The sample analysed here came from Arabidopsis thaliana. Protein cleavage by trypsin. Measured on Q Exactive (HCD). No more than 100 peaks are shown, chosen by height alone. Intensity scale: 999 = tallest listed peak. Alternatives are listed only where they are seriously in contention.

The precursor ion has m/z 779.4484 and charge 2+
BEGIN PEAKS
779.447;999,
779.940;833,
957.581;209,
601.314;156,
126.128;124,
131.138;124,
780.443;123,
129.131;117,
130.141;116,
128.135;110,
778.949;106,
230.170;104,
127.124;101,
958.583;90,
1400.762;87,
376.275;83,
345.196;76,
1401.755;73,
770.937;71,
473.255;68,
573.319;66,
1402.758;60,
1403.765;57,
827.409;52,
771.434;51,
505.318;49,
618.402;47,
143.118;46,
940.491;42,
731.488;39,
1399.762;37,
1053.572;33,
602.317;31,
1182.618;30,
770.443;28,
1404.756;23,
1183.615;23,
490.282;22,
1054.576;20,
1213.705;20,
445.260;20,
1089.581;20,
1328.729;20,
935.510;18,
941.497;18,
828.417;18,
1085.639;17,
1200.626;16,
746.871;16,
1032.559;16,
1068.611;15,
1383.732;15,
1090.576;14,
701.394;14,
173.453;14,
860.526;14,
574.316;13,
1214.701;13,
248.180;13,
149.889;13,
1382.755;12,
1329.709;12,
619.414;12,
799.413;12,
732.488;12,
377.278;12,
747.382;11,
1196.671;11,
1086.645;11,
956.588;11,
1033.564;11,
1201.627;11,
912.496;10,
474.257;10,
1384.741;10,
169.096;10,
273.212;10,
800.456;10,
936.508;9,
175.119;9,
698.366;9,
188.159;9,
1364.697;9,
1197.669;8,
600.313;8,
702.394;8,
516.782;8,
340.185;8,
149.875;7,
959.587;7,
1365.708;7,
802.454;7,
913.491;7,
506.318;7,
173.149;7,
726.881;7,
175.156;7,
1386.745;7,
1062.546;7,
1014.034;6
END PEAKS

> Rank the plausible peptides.
[+229.1629]-DQQPELLEK[+229.1629]
Certainty: very high

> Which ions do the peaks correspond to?
126.128 reporter ion; 127.124 reporter ion; 128.135 reporter ion; 129.131 reporter ion; 130.141 reporter ion; 131.138 reporter ion; 230.170 intact tag; 340.185 internal PEL; 345.196 b1; 376.275 y1; 377.278 y1 isotope; 445.260 a2; 473.255 b2; 474.257 b2 isotope; 505.318 y2; 506.318 y2 isotope; 573.319 a3; 601.314 b3; 602.317 b3 isotope; 618.402 y3; 698.366 b4; 731.488 y4; 732.488 y4 isotope; 770.443 p-H2O^2+; 770.937 p-NH3^2+; 771.434 p-NH3^2+ isotope; 779.447 p^2+; 799.413 a5; 827.409 b5; 828.417 b5 isotope; 860.526 y5; 912.496 a6; 940.491 b6; 941.497 b6 isotope; 957.581 y6; 958.583 y6 isotope; 959.587 y6 2nd isotope; 1053.572 b7; 1054.576 b7 isotope; 1068.611 y7-NH3; 1085.639 y7; 1086.645 y7 isotope; 1182.618 b8; 1183.615 b8 isotope; 1196.671 y8-NH3; 1197.669 y8-NH3 isotope; 1213.705 y8; 1214.701 y8 isotope

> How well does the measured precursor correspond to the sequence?
The m/z calculates to 779.4481, so the error is +0.4 ppm.

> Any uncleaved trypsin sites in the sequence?
The peptide contains none.

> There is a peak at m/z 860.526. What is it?
The ion y5 accounts for m/z 860.526: the last 5 residues (ELLEK), charge 1+.